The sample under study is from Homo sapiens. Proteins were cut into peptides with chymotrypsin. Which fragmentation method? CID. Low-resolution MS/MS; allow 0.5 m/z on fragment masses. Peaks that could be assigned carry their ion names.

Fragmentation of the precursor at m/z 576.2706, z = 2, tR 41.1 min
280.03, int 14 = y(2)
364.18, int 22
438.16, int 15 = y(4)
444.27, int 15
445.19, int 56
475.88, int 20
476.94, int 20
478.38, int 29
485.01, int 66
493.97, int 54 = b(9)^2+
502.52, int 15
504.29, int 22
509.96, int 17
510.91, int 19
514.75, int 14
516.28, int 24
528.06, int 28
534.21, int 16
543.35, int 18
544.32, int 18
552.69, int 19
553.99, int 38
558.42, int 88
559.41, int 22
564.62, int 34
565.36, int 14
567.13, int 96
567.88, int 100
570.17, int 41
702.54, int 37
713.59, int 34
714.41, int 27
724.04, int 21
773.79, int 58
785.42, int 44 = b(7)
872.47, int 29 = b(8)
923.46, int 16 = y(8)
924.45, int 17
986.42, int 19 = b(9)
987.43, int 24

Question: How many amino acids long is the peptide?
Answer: Length: 10 residues.

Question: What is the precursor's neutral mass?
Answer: The m/z less the proton mass (1.00728), all multiplied by 2, is 1150.527 Da.

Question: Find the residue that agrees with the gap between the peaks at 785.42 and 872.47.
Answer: Subtraction gives 87.05, which matches the residue mass of serine (S) (87.03).

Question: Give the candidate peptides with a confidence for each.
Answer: DIAREEASNF
Match confidence: confident, 99%

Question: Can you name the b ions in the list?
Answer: b7, b8 and b9.